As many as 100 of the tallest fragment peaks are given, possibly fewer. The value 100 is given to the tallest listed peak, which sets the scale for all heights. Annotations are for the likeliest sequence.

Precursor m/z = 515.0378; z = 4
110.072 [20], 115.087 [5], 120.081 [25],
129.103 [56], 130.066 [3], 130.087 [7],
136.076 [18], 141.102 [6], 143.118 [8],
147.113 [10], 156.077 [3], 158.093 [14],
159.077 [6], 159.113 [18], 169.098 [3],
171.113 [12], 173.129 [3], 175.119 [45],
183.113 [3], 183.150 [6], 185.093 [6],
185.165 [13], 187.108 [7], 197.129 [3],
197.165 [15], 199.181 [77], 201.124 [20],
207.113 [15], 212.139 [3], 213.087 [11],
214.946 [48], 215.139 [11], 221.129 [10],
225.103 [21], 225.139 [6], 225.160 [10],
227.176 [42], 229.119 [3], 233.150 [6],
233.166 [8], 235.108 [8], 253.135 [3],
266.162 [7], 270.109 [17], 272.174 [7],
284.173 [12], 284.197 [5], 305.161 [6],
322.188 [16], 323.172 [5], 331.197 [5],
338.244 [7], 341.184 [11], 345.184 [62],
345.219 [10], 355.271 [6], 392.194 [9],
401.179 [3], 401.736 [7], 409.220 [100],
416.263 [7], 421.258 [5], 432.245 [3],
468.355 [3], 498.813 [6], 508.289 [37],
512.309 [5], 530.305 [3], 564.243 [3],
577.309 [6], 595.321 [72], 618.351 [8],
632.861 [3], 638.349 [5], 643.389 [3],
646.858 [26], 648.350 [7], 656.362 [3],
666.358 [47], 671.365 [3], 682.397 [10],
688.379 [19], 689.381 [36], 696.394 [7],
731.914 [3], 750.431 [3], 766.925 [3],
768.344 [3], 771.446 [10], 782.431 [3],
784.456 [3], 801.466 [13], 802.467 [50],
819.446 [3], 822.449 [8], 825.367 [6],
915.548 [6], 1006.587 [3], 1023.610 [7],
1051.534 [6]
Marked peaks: 175.12 (y1), 322.19 (y2), 409.22 (y3), 508.29 (y4), 595.32 (y5), 666.36 (y6), 822.45 (y8), 355.27 (b3), 468.36 (b4), 1023.61 (b8), 512.31 (b8++), 618.35 (b10++), 646.86 (b11++), 696.39 (b12++), 731.91 (b13++), 158.09 (y1-NH3), 305.16 (y2-NH3), 392.19 (y3-NH3), 577.31 (y5-H2O), 648.35 (y6-H2O), 225.16 (b2-NH3), 338.24 (b3-NH3), 1006.59 (b8-NH3), 638.35 (b11-NH3++), 270.11 (int PDG), 110.07 (Imm-H), 120.08 (Imm-F)
Candidate peptides: {"KLLLFDRHPDGVASVSFR": "high"}
Modifications: none; Monoisotopic mass: 2056.1218 Da; Error: +0.1 ppm; Explained intensity: 38%; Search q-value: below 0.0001; Precursor neutral mass: 2056.122 Da; Order not shown by the fragments: K1-L3, F5-H8, P9-D10

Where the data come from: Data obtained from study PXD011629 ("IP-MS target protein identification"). Sample conditions: material: SDS-PAGE gel band of immunoprecipitate; treatment: immunoprecipitation with monoclonal antibody; extract: antibody pull-down, in-gel digest. The proteins had been digested by trypsin. Tandem mass spectra were obtained by HCD.